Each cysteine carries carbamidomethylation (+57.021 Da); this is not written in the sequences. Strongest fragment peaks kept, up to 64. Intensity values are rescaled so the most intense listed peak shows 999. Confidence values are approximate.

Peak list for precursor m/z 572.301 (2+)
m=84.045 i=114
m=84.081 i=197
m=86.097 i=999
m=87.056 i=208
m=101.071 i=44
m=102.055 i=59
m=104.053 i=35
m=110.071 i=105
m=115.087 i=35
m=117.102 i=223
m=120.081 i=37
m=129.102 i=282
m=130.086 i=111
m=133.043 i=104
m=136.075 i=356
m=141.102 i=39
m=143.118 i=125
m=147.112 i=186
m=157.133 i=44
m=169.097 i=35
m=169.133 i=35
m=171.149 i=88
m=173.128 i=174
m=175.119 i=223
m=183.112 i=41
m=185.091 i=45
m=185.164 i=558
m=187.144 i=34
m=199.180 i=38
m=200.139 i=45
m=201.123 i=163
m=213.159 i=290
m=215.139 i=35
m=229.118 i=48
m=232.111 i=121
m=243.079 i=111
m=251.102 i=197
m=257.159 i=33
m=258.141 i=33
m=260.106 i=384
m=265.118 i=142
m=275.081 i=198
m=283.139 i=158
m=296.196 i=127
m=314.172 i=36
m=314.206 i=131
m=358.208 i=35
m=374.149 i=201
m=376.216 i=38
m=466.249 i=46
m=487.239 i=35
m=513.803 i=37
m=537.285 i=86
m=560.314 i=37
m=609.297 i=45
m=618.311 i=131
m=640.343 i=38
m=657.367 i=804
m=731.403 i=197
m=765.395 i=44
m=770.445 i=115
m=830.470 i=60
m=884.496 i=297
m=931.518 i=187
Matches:
- VCNLPANSLR [high]
Modified residues: only the fixed ones
Molecular formula: C47H82N16O15S
Calculated monoisotopic mass: 1142.5866 Da
Bonds covered: 5 of 9
Species: Phaeocystis antarctica
Order not fixed by the main ion series: V1-C2, A6-L9
Peak identities: 86.097 immonium L/I, 87.056 immonium N, 133.043 immonium C(cam), 175.119 y1, 232.111 a2, 260.106 b2, 283.139 int PAN, 358.208 y3-NH3, 374.149 b3, 560.314 y5, 640.343 y6-NH3, 657.367 y6, 770.445 y7, 884.496 y8

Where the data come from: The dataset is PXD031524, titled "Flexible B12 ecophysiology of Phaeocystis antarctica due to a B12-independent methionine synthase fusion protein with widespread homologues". The sample was prepared from Phaeocystis antarctica. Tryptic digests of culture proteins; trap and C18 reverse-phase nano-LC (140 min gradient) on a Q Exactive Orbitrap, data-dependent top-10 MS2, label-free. Proteolytic enzyme: trypsin. Acquisition was done on Q Exactive.